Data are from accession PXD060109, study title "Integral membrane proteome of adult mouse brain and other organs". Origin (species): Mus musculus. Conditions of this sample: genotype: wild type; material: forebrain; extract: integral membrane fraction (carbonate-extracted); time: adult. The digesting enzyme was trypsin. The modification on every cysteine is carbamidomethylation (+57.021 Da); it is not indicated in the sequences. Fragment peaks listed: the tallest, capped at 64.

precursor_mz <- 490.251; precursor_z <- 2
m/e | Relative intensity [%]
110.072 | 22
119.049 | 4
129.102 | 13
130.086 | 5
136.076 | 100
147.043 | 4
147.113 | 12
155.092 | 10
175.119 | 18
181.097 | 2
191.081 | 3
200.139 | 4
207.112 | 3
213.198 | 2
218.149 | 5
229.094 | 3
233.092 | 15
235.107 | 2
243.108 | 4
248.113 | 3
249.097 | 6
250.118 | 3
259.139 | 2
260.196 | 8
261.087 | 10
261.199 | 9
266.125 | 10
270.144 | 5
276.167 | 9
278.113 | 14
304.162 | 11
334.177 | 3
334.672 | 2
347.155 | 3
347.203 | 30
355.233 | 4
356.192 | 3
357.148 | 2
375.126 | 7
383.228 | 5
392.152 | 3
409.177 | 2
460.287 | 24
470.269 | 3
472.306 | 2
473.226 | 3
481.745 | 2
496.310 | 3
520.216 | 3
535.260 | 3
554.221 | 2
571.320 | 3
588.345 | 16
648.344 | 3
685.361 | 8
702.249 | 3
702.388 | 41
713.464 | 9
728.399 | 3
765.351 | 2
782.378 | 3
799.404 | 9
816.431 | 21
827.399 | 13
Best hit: YNNQLATR (prob. 99%)
Modifications: none | Elemental formula: C41H66N14O14 | Intensity explained: 59% | Bond coverage: 7 of 7 | Observed mass: 978.487 Da
Peak assignments: 136.076 -> imm. Y; 702.388 -> y6; 347.203 -> y3; 460.287 -> y4; 816.431 -> y7; 175.119 -> y1; 588.345 -> y5; 278.113 -> b2; 261.087 -> b2-NH3; 799.404 -> y7-NH3; 276.167 -> y2; 685.361 -> y6-NH3; 375.126 -> b3-NH3; 243.108 -> internal NQ; 392.152 -> b3; 250.118 -> a2; 571.320 -> y5-NH3; 356.192 -> internal NQL; 229.094 -> internal NN; 520.216 -> b4; 259.139 -> y2-NH3